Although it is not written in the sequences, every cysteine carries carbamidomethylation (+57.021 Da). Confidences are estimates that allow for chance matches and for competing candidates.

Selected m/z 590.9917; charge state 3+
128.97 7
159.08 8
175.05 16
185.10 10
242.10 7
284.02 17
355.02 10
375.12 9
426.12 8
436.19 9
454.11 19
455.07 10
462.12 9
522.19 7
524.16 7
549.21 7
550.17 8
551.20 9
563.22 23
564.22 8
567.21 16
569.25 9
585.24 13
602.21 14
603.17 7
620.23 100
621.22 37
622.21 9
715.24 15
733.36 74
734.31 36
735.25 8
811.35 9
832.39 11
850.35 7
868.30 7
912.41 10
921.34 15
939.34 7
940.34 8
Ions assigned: y1 at 175.05, b2 at 242.10, y3 at 375.12, b4-H2O at 454.11, y4 at 462.12, y5 at 563.22, y5 M+1 at 564.22, b5-H2O or b11-H2O^2 at 567.21, b5 at 585.24, y6-H2O at 602.21, y6 at 620.23, y6 M+1 at 621.22, y7-H2O at 715.24, y7 at 733.36, y7 M+1 at 734.31, b7 at 811.35, y8 at 832.39, b8-H2O at 850.35, b8 at 868.30, b9-H2O at 921.34, b9 at 939.34
Candidates: {"QLETLPEGAVIGTSSLR": 0.99}
Elemental formula: C76H131N21O27
Monoisotopic mass: 1769.9523 Da
Bond coverage: 11 of 16
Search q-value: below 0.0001
Organism: Trichodesmium erythraeum
Residues whose order the peaks leave open: Q1-L2, E3-L5, P6-E7, S15-L16

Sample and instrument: The sample is from Trichodesmium erythraeum IMS101. Experimental condition: strain: IMS101. Protein cleavage by trypsin. The spectra were recorded on Orbitrap Fusion. Expect fragment mass errors of up to 0.5 m/z.